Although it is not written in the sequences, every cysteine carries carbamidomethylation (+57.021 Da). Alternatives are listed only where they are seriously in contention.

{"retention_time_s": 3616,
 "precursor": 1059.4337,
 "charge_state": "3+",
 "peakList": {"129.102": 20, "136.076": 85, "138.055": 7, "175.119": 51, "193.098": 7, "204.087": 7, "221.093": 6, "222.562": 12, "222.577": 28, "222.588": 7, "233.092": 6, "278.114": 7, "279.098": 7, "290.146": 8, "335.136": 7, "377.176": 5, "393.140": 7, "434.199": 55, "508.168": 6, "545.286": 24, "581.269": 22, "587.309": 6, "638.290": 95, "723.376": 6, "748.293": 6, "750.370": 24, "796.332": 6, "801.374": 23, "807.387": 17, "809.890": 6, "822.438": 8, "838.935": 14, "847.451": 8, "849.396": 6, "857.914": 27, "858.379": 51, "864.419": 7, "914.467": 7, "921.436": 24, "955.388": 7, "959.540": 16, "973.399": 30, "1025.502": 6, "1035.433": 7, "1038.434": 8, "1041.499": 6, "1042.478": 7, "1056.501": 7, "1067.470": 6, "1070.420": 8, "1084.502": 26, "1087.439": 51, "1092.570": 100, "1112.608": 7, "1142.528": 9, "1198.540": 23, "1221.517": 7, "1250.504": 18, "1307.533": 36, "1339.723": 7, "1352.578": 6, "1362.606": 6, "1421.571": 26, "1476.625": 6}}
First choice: M[Oxidation]RRGAYGGGYGGYDDYNGYNDGYGFGSDR (near certain)
Mods: oxidation on M1; Precursor error: +1.3 ppm; Cleavages seen: 14 of 28; Source protein: Heterogeneous nuclear ribonucleoprotein H (HNRNPH1, P31943); Species: Homo sapiens
Matched peaks:
  638.290 y6+
  136.076 Imm-Y
  434.199 y4+
  175.119 y1+
  858.379 y8+
  1087.439 y10+
  1307.533 y12+
  973.399 y9+
  1421.571 y13+
  581.269 y5+
  1250.504 y11+
  1142.528 b11+
  1070.420 y10-NH3+
  290.146 y2+
  393.140 int. DYN
  278.114 int. YN
  335.136 int. YNG
  279.098 int. YD
  193.098 int. YG-CO
  955.388 y9-H2O+
  1362.606 b13+
  221.093 int. YG
  1067.470 b10-H2O+
  508.168 int. DDYN
  377.176 y3+

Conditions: The sample was sourced from Homo sapiens. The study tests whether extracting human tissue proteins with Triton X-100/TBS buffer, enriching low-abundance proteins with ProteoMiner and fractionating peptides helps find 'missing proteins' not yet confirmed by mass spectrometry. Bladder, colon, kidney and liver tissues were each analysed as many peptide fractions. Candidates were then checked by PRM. Conditions of this sample: material: bladder tissue; method: LC-MS/MS, Q Exactive HF. enzyme=trypsin. Peptides were fragmented with HCD.